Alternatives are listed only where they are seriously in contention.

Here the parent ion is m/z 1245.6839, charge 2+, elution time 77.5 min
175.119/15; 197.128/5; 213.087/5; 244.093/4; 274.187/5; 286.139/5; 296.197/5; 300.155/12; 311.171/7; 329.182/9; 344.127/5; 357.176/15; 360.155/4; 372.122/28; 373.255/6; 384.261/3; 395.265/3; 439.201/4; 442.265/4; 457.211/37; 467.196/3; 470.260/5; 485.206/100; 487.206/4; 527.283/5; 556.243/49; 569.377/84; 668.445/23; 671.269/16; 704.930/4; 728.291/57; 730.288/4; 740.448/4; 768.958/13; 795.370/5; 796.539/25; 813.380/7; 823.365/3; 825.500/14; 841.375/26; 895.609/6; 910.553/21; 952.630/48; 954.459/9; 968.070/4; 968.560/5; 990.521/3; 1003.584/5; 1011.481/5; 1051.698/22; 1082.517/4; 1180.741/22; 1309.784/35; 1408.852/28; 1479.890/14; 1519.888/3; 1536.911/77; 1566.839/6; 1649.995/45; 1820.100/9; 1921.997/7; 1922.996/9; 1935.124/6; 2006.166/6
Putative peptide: C[Pyro-carbamidomethyl]DLIADGIIGAVEEVGVKVPVVVR - moderate, 70%; none of these - very weak, 30%
Fragment annotation: b4 (485.206); y5 (569.377); y15 (1536.911); b7 (728.291); b5 (556.243); y9 (952.630); y16 (1649.995); a4 (457.211); y12 (1309.784); b3 (372.122); y13 (1408.852); b8 (841.375); y7 (796.539); y6 (668.445); y11 (1180.741); y10 (1051.698); y18 2+ (910.553); b6 (671.269); y1 (175.119); int(IADG) (357.176); y14 (1479.890); y16 2+ (825.500); y15 2+ (768.958); int(IAD) (300.155); y18 (1820.100); b19 13C (1922.996); b9 (954.459); b19 (1921.997); a8 (813.380); y20 (2006.166); y19 (1935.124); y3 (373.255); y8 (895.609); y2 (274.187); int(VPV) (296.197); y20 2+ (1003.584); int(VP) (197.128); b10 (1011.481); a3 (344.127); int(DGI) (286.139); y13 2+ (704.930); int(ADG) (244.093); b11 (1082.517); y19 2+ (968.070); y14 2+ (740.448); b8-H2O (823.365); b4-H2O (467.196); int(VGVK) (384.261); int(VPVV) (395.265); y15-NH3 (1519.888)

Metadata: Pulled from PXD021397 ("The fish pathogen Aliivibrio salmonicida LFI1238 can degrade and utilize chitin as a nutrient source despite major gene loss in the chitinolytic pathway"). Taxon: Aliivibrio salmonicida LFI1238. Conditions of this sample: strain: LFI1238; medium: minimal medium with 1% beta-chitin as sole carbon source; time: mid-exponential phase. Digestion enzyme: trypsin. The mass spectrometer used was Q Exactive, with HCD as the fragmentation method.